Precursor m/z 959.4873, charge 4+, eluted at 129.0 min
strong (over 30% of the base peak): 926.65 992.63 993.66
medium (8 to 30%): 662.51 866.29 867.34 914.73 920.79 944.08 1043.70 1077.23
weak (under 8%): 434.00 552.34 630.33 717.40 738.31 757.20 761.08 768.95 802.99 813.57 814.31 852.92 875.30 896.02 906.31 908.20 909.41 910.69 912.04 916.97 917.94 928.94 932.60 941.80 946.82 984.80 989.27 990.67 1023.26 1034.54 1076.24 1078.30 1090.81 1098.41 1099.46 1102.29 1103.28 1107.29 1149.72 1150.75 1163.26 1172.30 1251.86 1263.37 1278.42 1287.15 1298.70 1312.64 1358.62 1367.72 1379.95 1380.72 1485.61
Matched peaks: b4+ 630.33 | b5+ 717.40 | y7+ 866.29 | b7+ 875.30 | b15++ 926.65 | y16++ 944.08 | y17++ 992.63 | b22++ 1298.70
What it could be: {"(tmt)-ITSVSTGN(deam)LC(cam)TEEQTPPPRPEAYPIPTQTYTR": 0.50, "(tmt)-ITSVSTGNLC(cam)TEEQTPPPRPEAYPIPTQTYTR picked at isotope +1": 0.30, "(tmt)-ITSVSTGNLC(cam)TEEQ(deam)TPPPRPEAYPIPTQTYTR": 0.05, "another sequence or form": 0.15}
From protein: Afadin (AFDN, P55196); Position in protein: 1197-1228

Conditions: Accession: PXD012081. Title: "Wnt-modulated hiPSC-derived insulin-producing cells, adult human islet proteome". The specimen is from Homo sapiens. Sample conditions: run type: fraction series; material: hiPSC-derived pancreatic endocrine cells and adult pancreatic islets (mixed in TMT pool); extract: basic pH reversed-phase peptide fraction. Digested with trypsin. Fragment spectra were generated by CID and measured on Orbitrap Fusion. MS2 resolution: low (0.5 m/z tolerance).